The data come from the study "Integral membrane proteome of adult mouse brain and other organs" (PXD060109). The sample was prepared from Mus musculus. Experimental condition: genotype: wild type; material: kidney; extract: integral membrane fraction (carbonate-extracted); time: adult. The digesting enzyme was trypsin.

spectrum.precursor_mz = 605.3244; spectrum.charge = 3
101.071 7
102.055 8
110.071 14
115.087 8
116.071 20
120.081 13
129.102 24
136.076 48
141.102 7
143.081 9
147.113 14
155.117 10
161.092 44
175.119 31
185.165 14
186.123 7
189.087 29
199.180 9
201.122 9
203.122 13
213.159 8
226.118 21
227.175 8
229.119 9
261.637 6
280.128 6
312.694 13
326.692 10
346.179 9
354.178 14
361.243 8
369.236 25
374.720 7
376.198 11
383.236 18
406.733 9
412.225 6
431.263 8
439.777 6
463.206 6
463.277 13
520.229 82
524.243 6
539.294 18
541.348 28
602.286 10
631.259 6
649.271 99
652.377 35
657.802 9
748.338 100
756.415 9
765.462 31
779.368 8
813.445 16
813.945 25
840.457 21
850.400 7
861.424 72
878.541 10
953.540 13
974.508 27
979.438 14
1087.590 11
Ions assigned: 175.119 is y1 +R, 463.206 is y3 +C(cam)Q, 520.229 is y4 +G, 649.271 is y5 +E, 748.338 is y6 +V, 861.424 is y7 +I, 974.508 is y8 +I, 1087.590 is y9 +L, 813.445 is y13++, 189.087 is b2 +TS, 840.457 is b7, 953.540 is b8 +I, 631.259 is y5-H2O, 524.243 is b5-H2O, 161.092 is a2, 185.165 is internal IV-CO, 199.180 is internal LI-CO, 201.122 is internal VE-CO, 213.159 is internal IV, 226.118 is internal PQ, 227.175 is internal LI, 229.119 is internal VE, 354.178 is internal PQQ, 539.294 is internal PQQK(cam), 652.377 is internal PQQK(cam)L, 765.462 is internal PQQK(cam)LI, 101.071 is imm. Q, 102.055 is imm. E, 813.945 is y13++ iso1
Leading candidate: TSPQQK(cam)LIIVEGC(cam)QR
Confidence: 70%
Neutral mass: 1812.951 Da